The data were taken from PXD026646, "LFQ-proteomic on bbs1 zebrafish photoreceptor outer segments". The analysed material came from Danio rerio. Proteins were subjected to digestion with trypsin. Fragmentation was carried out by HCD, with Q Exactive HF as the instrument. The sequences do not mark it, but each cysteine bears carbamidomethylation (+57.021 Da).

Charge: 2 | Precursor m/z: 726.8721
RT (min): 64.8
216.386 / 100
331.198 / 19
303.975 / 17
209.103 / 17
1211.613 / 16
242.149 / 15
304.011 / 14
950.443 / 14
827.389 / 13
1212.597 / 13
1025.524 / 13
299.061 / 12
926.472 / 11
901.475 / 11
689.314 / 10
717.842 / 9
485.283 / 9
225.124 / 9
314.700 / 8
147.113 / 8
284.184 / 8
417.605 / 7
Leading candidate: LQGEVVAFDYPSK, near certain
Chemical formula: C67H101N15O21; Precursor mass error: +0.0 ppm; Observed mass: 1451.730 Da
Peak labels:
y1 147.113
b2-17 225.124
b2 242.149
y3 331.198
y7 827.389
y8 926.472
y9 1025.524
y11 1211.613